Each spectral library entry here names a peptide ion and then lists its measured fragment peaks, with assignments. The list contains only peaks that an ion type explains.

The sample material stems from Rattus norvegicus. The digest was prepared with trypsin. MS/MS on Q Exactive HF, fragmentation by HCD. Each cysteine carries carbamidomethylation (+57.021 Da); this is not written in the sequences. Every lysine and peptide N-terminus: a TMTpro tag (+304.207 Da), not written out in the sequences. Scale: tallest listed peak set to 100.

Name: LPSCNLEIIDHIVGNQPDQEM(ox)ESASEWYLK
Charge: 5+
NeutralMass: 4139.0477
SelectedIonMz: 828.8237
peak_list:
  136.076: 59  # imm Y
  159.092: 50  # imm W
  167.082: 3  # int. PS-18
  185.092: 3  # int. PS
  199.071: 2  # int. ES-18
  213.087: 3  # int. PD
  217.082: 2  # int. ES
  225.098: 2  # int. DH-28
  226.118: 3  # int. QP
  243.133: 3  # int. LE
  244.093: 2  # int. DQ
  253.093: 2  # int. DH
  258.108: 3  # int. QE
  282.705: 3  # y_2(2+)
  305.214: 15  # intact tag
  341.145: 3  # int. QPD
  366.177: 4  # int. IDH
  390.303: 6  # a_1
  418.298: 40  # b_1
  451.320: 100  # y_1
  470.188: 3  # int. PDQE
  564.404: 56  # y_2
  602.383: 4  # b_3
  701.292: 3  # int. PSCNLE
  727.467: 8  # y_3
  762.412: 2  # b_4
  798.922: 15  # b_11(2+)
  855.465: 11  # b_12(2+)
  876.456: 6  # b_5
  904.998: 10  # b_13(2+)
  933.506: 2  # b_14(2+)
  990.532: 4  # b_15(2+)
  1054.561: 7  # b_16(2+)
  1118.583: 8  # b_7
  1231.670: 3  # b_8
  1344.743: 3  # b_9
  1459.778: 8  # b_10
Probability: 85%

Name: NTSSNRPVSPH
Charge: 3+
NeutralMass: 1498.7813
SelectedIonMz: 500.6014
peak_list:
  156.077: 100  # y_1
  235.119: 57  # y_2-18
  253.130: 49  # y_2
  284.160: 7  # int. PVS
  305.214: 16  # intact tag
  340.162: 10  # y_3
  358.183: 6  # int. SNR
  391.262: 5  # a_1
  419.258: 34  # b_1
  445.215: 5  # int. SSNR
  482.761: 16  # b_6(2+)
  502.294: 5  # b_2-18
  520.306: 12  # b_2
  536.283: 7  # y_5
  580.821: 13  # b_8(2+)
  589.330: 4  # b_3-18
  607.338: 9  # b_3
  615.332: 8  # b_9-18(2+)
  624.337: 27  # b_9(2+)
  893.460: 8  # y_8
  980.489: 6  # y_9
  1081.537: 10  # y_10
Probability: 99%

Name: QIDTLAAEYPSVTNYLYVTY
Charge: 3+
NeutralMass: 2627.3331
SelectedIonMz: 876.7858
peak_list:
  136.076: 99  # imm Y
  143.082: 10  # int. AA
  157.097: 4  # int. PS-28
  167.081: 14  # int. PS-18
  173.128: 9  # int. VT-28
  182.081: 35  # y_1
  185.092: 11  # int. PS
  185.128: 3  # int. LA
  199.071: 6  # int. DT-18
  201.087: 14  # int. AE
  201.123: 13  # int. VT
  216.098: 18  # int. TN
  217.082: 3  # int. DT
  229.118: 3  # int. ID
  235.144: 9  # int. YV-28
  249.160: 7  # int. YL-28
  250.118: 5  # int. NY-28
  256.165: 5  # int. LAA
  263.139: 5  # int. YV
  265.118: 8  # y_2-18
  266.150: 16  # int. PSV-18
  272.124: 6  # int. AAE
  277.154: 9  # int. YL
  278.113: 8  # int. NY
  283.129: 39  # y_2
  284.160: 9  # int. PSV
  293.113: 3  # int. EY
  305.214: 4  # intact tag
  361.150: 3  # int. TNY-18
  364.186: 5  # y_3-18
  379.161: 25  # int. TNY
  385.208: 9  # int. LAAE
  391.197: 10  # int. NYL
  405.278: 6  # a_1
  433.273: 54  # b_1
  447.224: 6  # int. YPSV
  478.230: 3  # int. VTNY
  492.245: 6  # int. TNYL
  499.251: 9  # int. PSVTN
  518.362: 4  # a_2
  546.357: 24  # b_2
  661.384: 52  # b_3
  662.314: 18  # int. PSVTNY
  734.438: 5  # a_4
  744.421: 55  # b_4-18
  762.431: 100  # b_4
  857.505: 9  # b_5-18
  946.553: 35  # b_6
  1017.590: 20  # b_7
  1146.632: 26  # b_8
  1309.696: 8  # b_9
Probability: 99%

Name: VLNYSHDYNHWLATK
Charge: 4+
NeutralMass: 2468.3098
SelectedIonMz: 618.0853
peak_list:
  136.076: 42  # imm Y
  159.092: 100  # imm W
  207.088: 2  # int. SH-18
  224.114: 3  # int. NH-28
  225.098: 5  # int. SH
  228.135: 2  # int. LN
  251.103: 3  # int. YS
  252.110: 2  # int. NH
  253.093: 9  # int. HD
  305.215: 19  # intact tag
  340.125: 5  # int. SHD
  376.288: 9  # a_1
  404.283: 32  # b_1
  415.173: 2  # int. YNH
  451.320: 35  # y_1
  500.781: 5  # b_6-18(2+)
  502.205: 3  # int. NYSH
  503.190: 2  # int. YSHD
  509.786: 3  # b_6(2+)
  517.368: 15  # b_2
  530.200: 7  # int. HDYN
  552.368: 20  # y_2
  567.299: 36  # b_7(2+)
  603.415: 3  # a_3
  605.394: 3  # y_3-18
  623.405: 28  # y_3
  631.411: 28  # b_3
  648.831: 8  # b_8(2+)
  696.847: 2  # b_9-18(2+)
  705.853: 20  # b_9(2+)
  718.479: 2  # y_4-18
  736.490: 13  # y_4
  766.479: 4  # a_4
  774.383: 4  # b_10(2+)
  794.474: 11  # b_4
  863.496: 5  # b_5-18
  881.506: 14  # b_5
  922.569: 2  # y_5
  1133.592: 3  # b_7
Probability: 99%